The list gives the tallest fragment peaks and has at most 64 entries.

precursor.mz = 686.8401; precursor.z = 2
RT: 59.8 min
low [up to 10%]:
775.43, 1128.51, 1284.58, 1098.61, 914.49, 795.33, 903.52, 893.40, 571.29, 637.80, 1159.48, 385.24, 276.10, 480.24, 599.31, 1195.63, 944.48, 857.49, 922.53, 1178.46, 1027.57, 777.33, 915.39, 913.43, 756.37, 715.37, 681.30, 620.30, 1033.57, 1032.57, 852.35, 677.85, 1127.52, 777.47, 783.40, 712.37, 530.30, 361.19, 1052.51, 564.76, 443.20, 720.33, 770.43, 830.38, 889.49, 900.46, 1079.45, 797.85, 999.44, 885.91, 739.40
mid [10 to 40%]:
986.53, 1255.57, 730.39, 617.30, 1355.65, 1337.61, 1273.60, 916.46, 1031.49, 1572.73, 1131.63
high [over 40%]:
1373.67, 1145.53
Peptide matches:
#1 VQNDWLHEGFK (0.99)
Mods: none
Chemical formula: C63H89N17O18
Intensity explained: 34%
Bonds covered: 7 of 10
Source protein: Guanylate-binding protein 6 (GBP6, Q6ZN66)
Position in protein: 555-565
Stretches of unproven order: E8-K11
Fragment matches: 480.24 (y4), 564.76 (y9-17^2), 617.30 (y5), 712.37 (y6-18), 730.39 (y6), 756.37 (b6), 916.46 (y7), 1031.49 (y8), 1127.52 (y9-18), 1128.51 (y9-17), 1145.53 (y9), 1255.57 (y10-18), 1273.60 (y10)
Another precursor seems to contribute: IEVEKPFAIAKE (2+, m/z 687.39): 775.43 (y7), 903.52 (y8), 1032.57 (y9), 1098.61 (b10), 1131.63 (y10)

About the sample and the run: The sample was sourced from Homo sapiens. Sample details: material: esophageal biopsy. The digesting enzyme was trypsin. The spectra were recorded on timsTOF Pro 2.